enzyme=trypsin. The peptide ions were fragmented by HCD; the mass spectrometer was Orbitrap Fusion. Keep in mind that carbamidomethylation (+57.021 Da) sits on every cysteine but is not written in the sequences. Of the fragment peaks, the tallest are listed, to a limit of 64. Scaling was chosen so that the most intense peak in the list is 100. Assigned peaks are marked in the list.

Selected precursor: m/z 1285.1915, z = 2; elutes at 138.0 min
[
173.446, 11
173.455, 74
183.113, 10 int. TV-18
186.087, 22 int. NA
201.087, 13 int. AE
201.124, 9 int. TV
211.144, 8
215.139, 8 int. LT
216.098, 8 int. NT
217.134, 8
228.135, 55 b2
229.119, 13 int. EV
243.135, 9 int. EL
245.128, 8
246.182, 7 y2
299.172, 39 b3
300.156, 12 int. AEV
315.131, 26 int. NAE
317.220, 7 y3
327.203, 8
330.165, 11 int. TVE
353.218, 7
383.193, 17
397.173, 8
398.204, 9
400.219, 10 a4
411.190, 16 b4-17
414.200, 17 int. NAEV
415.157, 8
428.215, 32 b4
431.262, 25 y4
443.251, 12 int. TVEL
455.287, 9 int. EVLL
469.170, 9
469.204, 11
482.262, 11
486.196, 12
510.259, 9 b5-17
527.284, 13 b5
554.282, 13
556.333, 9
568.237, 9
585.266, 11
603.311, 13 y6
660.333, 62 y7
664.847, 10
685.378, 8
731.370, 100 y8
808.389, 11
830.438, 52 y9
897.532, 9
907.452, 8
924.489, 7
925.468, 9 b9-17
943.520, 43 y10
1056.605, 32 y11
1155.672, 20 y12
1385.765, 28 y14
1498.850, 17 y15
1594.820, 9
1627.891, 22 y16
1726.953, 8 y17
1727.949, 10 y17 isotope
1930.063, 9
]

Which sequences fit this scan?
LNAEVNTTVELTEVLLVAGGDNAVK, 0.98

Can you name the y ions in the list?
y2, y3, y4, y6, y7, y8, y9, y10, y11, y12, y14, y15, y16 and y17.

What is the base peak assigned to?
Ion: y8. m/z: 731.370. Corresponds to the last 8 residues (AGGDNAVK), charge 1+.

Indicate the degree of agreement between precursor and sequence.
Expected m/z 1285.1896; deviation +1.5 ppm.

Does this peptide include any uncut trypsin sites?
Zero.